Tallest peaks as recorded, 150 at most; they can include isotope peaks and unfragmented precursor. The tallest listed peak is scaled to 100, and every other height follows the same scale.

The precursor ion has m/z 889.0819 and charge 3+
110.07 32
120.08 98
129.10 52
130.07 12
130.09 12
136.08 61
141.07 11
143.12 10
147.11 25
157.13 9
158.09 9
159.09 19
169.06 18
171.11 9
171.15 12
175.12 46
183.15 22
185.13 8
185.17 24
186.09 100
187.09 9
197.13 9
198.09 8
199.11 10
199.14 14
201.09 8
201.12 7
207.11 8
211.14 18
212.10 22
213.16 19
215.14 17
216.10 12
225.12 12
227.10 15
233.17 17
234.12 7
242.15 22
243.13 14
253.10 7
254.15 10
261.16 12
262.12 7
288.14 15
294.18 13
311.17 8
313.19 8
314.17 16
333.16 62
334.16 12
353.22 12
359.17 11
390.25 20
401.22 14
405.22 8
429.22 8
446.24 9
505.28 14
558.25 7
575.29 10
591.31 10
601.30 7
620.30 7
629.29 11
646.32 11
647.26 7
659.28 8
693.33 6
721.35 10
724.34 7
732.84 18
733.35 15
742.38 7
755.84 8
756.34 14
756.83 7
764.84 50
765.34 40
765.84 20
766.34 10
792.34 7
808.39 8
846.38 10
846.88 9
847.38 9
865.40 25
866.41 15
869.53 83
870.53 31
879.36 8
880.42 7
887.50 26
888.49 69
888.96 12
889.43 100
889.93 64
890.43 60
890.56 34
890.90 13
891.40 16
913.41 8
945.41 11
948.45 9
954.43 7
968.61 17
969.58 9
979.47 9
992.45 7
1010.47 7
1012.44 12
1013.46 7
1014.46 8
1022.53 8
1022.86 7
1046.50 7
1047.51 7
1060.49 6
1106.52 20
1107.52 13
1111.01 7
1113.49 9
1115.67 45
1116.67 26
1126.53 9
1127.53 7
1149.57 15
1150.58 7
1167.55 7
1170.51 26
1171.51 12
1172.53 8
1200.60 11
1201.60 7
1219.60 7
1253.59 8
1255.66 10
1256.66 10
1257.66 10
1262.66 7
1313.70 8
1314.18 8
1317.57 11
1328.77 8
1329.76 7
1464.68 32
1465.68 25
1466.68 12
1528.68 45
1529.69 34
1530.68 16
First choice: ANFLEALQSYPNFGTM[Oxidation]GSTDDSKR (confidence 99%)
Modified residues: oxidation on M16 | Formula: C114H173N31O41S | Calculated mass: 2664.2126 Da | Share of listed intensity explained: 49% | Bonds covered: 18 of 23 | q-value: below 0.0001 | Order not shown by the fragments: A1-N2, L7-S9, P11-N12, S22-K23
What each peak is: imm. F at 120.08 | imm. Y at 136.08 | internal AL-CO at 157.13 | a2 at 158.09 | b2-NH3 at 169.06 | y1 at 175.12 | internal AL at 185.13 | b2 at 186.09 | b2 iso1 at 187.09 | internal QS-H2O at 198.09 | internal EA at 201.09 | internal PN at 212.10 | internal LE-CO at 215.14 | internal QS at 216.10 | internal LE-H2O at 225.12 | internal FL-CO at 233.17 | internal NF-CO at 234.12 | internal LQ at 242.15 | internal LE at 243.13 | internal FL at 261.16 | internal NF at 262.12 | internal ALQ at 313.19 | internal LEA at 314.17 | b3 at 333.16 | b3 iso1 at 334.16 | internal PNF at 359.17 | y3 at 390.25 | b4-NH3 at 429.22 | b4 at 446.24 | y4 at 505.28 | b5-NH3 at 558.25 | b5 at 575.29 | y5 at 620.30 | b6-NH3 at 629.29 | b6 at 646.32 | y6 at 721.35 | y14-CH4SO²⁺ at 732.84 | y14-CH4SO²⁺ iso1 at 733.35 | b7-NH3 at 742.38 | y14-H2O²⁺ at 755.84 | y14-NH3²⁺ at 756.34 | y14-NH3²⁺ iso1 at 756.83 | y14²⁺ at 764.84 | y14²⁺ iso1 at 765.34 | y14²⁺ iso2 at 765.84 | y14²⁺ iso3 at 766.34 | y7 at 808.39 | y15²⁺ at 846.38 | y15²⁺ iso1 at 846.88 | y15²⁺ iso2 at 847.38 | y8 at 865.40 | y8 iso1 at 866.41 | y17-NH3²⁺ at 945.41 | y9-CH4SO at 948.45 | y18²⁺ at 1010.47 | y9 at 1012.44 | y11-CH4SO at 1106.52 | y11-CH4SO iso1 at 1107.52 | y10 at 1113.49 | y11 at 1170.51 | y12-CH4SO at 1253.59 | y12 at 1317.57 | y14-CH4SO at 1464.68 | y14-CH4SO iso1 at 1465.68 | y14-CH4SO iso2 at 1466.68 | y14 at 1528.68 | y14 iso1 at 1529.69 | y14 iso2 at 1530.68

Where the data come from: The protein sample was treated with trypsin for digestion. Peptides were fragmented with HCD.